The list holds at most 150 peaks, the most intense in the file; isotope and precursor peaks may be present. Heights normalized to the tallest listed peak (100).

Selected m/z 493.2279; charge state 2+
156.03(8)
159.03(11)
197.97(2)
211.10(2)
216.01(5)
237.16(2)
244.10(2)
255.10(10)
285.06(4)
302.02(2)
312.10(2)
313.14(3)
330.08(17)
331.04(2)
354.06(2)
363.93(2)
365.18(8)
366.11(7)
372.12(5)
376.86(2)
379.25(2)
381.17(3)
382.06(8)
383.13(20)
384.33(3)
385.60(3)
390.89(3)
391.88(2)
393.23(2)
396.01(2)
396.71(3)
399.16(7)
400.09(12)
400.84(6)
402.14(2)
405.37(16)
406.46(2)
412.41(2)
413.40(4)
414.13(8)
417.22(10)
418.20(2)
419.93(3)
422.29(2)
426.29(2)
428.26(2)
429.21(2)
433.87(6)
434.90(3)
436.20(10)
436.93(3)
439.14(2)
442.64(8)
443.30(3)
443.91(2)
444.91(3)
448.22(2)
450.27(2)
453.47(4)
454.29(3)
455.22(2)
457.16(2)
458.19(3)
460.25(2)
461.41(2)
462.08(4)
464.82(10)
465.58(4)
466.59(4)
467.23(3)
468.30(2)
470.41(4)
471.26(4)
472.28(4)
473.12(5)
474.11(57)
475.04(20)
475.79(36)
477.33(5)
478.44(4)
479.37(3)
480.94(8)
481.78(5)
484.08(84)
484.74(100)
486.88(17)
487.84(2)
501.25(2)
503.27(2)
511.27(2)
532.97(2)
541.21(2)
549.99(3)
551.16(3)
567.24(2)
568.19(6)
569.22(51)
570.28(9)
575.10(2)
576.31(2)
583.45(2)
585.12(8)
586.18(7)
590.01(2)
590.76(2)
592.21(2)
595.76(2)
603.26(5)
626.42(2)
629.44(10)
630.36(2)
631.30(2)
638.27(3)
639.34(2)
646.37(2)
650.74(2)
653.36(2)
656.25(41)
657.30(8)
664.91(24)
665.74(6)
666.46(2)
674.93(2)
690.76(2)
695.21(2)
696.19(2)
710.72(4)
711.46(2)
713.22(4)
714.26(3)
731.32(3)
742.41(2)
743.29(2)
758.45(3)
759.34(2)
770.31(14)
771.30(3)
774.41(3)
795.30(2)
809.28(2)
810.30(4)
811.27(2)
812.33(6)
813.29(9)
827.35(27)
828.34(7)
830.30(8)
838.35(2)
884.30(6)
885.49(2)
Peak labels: y1 156.03 | b3 216.01 | y2 255.10 | b4-H2O 312.10 | b4 330.08 | y3-H2O 365.18 | y3 383.13 | b5-NH3 400.09 | y7-H2O 2+ 405.37 | b5 417.22 | b5 M+1 418.20 | precursor-H2O 2+ 484.08 | y4 569.22 | y4 M+1 570.28 | b6-H2O 585.12 | b6 603.26 | y5-H2O 638.27 | y5 656.25 | y5 M+1 657.30 | b7-H2O 713.22 | b7 731.32 | y6 770.31 | y6 M+1 771.30 | b8-H2O 812.33 | b8-NH3 813.29 | y7 827.35 | y7 M+1 828.34 | b8 830.30
Putative peptide: TGGNSWQVH
Estimated probability: 99%
Alternatives: n/a
Mods: none | Chemical formula: C42H60N14O14 | Mass error: -0.1 ppm | Bond coverage: 7 of 8 | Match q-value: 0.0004

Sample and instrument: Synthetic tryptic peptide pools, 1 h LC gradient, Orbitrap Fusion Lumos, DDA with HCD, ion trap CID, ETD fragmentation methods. These are CID spectra. Fragments were measured at unit resolution, so match them within 0.5 m/z. These are synthetic peptides, not a digest.